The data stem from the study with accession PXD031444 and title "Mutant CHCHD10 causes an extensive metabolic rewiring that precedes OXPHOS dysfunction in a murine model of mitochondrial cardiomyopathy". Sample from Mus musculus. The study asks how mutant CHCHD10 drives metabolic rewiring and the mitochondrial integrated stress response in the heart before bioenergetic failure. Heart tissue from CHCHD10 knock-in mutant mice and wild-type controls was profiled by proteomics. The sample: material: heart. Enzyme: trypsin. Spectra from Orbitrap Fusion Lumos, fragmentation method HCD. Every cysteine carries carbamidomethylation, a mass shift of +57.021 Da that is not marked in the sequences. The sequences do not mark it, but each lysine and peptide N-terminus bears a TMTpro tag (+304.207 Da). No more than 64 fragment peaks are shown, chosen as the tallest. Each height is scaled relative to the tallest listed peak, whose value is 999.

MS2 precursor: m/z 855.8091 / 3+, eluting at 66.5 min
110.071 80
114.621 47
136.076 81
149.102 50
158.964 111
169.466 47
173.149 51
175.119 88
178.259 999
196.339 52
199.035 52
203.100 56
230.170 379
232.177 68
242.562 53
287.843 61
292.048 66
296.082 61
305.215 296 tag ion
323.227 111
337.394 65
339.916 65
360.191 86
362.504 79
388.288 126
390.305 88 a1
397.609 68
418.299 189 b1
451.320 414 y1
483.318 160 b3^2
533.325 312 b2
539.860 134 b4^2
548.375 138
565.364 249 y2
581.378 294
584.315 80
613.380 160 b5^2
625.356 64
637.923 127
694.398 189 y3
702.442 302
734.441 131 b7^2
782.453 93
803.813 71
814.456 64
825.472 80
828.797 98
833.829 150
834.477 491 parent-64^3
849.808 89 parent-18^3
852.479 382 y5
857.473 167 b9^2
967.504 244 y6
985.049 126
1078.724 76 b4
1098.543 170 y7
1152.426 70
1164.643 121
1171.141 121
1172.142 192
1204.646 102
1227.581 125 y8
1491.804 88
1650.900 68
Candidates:
  IDKLM(ox)IEMDGTENK (0.99)
Modified residues: oxidation on M5
Theoretical neutral mass: 2564.4011 Da
Precursor error: +1.7 ppm
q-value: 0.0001
Observed mass: 2564.405 Da